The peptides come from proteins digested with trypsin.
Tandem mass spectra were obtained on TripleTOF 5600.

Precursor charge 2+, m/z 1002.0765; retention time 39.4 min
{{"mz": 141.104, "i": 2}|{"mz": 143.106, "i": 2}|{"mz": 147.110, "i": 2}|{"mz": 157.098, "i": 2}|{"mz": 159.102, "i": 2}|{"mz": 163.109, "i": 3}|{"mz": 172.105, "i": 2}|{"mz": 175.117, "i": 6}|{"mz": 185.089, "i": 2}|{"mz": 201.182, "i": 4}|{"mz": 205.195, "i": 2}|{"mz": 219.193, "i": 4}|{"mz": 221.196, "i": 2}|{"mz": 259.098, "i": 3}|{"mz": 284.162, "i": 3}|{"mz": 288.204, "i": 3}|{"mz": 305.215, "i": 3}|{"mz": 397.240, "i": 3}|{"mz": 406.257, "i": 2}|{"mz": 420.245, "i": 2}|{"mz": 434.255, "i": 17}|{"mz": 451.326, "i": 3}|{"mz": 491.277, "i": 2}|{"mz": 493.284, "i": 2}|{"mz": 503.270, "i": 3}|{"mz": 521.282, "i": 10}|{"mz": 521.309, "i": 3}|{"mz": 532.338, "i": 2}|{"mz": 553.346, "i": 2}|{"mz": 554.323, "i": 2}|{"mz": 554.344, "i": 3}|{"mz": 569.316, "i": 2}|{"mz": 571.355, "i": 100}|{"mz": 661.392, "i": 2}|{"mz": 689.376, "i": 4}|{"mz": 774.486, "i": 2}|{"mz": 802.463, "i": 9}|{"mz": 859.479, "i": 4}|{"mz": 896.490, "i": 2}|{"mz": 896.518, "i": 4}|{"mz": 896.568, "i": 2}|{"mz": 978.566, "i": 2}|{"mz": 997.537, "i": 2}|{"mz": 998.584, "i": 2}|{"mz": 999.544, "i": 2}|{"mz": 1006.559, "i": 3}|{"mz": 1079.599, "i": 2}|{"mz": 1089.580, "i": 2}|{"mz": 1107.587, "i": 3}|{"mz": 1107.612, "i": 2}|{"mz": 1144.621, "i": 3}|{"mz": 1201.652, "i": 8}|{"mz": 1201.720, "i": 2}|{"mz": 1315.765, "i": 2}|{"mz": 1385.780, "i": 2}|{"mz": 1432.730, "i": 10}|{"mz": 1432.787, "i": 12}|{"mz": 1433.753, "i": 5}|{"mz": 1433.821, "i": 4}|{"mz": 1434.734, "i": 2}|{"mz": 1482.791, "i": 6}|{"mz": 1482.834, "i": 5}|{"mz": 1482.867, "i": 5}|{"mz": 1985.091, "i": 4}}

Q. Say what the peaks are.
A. {"571.36": "y5", "434.26": "b1", "1432.79": "b11", "521.28": "b2", "802.46": "b5", "1201.65": "y11", "175.12": "y1", "1482.83": "y14", "689.38": "b4", "859.48": "b6", "896.52": "y8", "1006.56": "b7", "1107.59": "b8", "1144.62": "y10", "284.16": "PSV internal", "288.20": "y2", "503.27": "b2-H2O", "1385.78": "y13", "406.26": "a1", "1079.60": "a8", "554.32": "y5-NH3", "553.35": "y5-H2O", "1089.58": "b8-H2O", "493.28": "a2"}

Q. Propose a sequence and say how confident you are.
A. (+304.21)-ESPALGFTPLDPSVLR - 99%

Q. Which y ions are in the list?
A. y1, y2, y5, y8, y10, y11, y13 and y14.

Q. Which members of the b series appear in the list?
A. b1, b2, b4, b5, b6, b7, b8 and b11.

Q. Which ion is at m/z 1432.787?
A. It is b11 at m/z 1432.787: the first 11 residues (ESPALGFTPLD), charge 1+.

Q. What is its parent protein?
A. DNA replication licensing factor MCM7 (Ahy_A06g027112, A0A445CMT0), residues 1135 to 1150; the same sequence is also encoded elsewhere (other genes: 1).